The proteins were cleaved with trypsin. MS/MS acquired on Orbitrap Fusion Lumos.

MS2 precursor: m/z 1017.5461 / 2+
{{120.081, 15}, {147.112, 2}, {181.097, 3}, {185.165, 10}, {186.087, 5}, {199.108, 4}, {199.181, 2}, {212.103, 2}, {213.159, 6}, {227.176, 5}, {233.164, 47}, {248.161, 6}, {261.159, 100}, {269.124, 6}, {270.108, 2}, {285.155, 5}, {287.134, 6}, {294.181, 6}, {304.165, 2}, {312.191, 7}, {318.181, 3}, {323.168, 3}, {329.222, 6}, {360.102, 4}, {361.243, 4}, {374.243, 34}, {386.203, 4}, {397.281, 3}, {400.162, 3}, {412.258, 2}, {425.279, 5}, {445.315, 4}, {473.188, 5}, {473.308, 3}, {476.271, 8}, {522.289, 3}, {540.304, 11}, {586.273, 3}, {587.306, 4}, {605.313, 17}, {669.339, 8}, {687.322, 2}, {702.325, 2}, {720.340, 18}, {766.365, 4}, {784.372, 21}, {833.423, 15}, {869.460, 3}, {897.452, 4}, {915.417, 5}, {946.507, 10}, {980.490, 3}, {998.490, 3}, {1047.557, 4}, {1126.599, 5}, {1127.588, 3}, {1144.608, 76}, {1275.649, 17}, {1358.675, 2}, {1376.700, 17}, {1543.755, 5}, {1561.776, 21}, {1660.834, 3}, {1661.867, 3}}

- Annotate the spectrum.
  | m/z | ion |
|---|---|
| 147.112 | y1 |
| 248.161 | y2 |
| 361.243 | y3 |
| 476.271 | y4 |
| 605.313 | y5 |
| 720.340 | y6 |
| 833.423 | y7 |
| 946.507 | y8 |
| 1047.557 | y9 |
| 1144.608 | y10 |
| 1275.649 | y11 |
| 1376.700 | y12 |
| 1561.776 | y14 |
| 1660.834 | y15 |
| 261.159 | b2 |
| 374.243 | b3 |
| 473.308 | b4 |
| 587.306 | y5-18 |
| 702.325 | y6-18 |
| 1126.599 | y10-18 |
| 1127.588 | y10-17 |
| 1358.675 | y12-18 |
| 1543.755 | y14-18 |
| 233.164 | a2 |
| 445.315 | a4 |
| 181.097 | int(PT-18) |
| 185.165 | int(LV-28) |
| 186.087 | int(GQ) |
| 199.108 | int(PT) |
| 199.181 | int(LL-28) |
| 213.159 | int(LV) |
| 227.176 | int(LL) |
| 269.124 | int(GQT-18) |
| 285.155 | int(VGQ) |
| 287.134 | int(GQT) |
| 294.181 | int(PTL-18) |
| 312.191 | int(PTL) |
| 360.102 | int(DED) |
| 386.203 | int(VGQT) |
| 473.188 | int(LDED) |
| 540.304 | int(PTLLD) |
| 669.339 | int(PTLLDE) |
| 120.081 | Imm-F |

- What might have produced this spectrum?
  1. FLLVGQTMPTLLDEDLTK 0.99

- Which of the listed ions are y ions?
  y1, y2, y3, y4, y5, y6, y7, y8, y9, y10, y11, y12, y14 and y15.

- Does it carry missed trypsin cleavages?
  There are none.